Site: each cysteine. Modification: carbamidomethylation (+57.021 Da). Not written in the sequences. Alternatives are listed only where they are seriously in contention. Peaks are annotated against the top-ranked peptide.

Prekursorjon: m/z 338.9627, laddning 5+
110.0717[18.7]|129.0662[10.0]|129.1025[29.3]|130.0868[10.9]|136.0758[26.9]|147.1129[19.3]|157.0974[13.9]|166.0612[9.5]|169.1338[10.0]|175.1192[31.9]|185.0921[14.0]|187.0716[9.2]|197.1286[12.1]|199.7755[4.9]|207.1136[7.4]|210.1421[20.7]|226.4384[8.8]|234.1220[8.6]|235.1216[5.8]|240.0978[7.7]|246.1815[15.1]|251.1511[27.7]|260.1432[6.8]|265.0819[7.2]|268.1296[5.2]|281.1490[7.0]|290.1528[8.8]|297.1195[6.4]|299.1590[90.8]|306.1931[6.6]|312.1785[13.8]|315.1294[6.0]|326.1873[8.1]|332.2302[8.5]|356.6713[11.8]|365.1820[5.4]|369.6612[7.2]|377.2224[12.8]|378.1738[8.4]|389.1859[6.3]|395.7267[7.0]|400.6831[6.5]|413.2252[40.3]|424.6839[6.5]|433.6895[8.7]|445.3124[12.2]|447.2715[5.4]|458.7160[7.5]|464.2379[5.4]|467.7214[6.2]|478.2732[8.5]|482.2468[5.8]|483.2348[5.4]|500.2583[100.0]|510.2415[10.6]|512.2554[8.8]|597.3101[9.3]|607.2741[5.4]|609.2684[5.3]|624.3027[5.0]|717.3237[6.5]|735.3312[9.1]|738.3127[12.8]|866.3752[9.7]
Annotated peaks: 110.0717 [immonium H], 136.0758 [immonium Y], 157.0974 [int PS-CO], 175.1192 [y1], 185.0921 [int PS], 187.0716 [int GE], 199.7755 [y5 3+], 207.1136 [y3 2+], 260.1432 [b2], 290.1528 [y5-H2O 2+], 297.1195 [int GEQ-H2O], 299.1590 [y5 2+], 312.1785 [y2], 315.1294 [int GEQ], 356.6713 [y6 2+], 369.6612 [b6 2+], 389.1859 [b3], 413.2252 [y3], 424.6839 [b7-H2O 2+], 433.6895 [b7 2+], 482.2468 [y4-H2O], 483.2348 [y4-NH3], 500.2583 [y4], 597.3101 [y5], 609.2684 [b5], 738.3127 [b6], 866.3752 [b7]
Potential peptides:
1) MKEYGEQIDPSTHR | confident, 99%
Modifications: none; Error: -0.6 ppm; Organism: Homo sapiens; Precursor neutral mass: 1689.777 Da; Residues the ladder does not order: M1-K2, Y4-G5

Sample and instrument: The sample was sourced from Homo sapiens. Enzyme: trypsin. Fragmentation was carried out by HCD.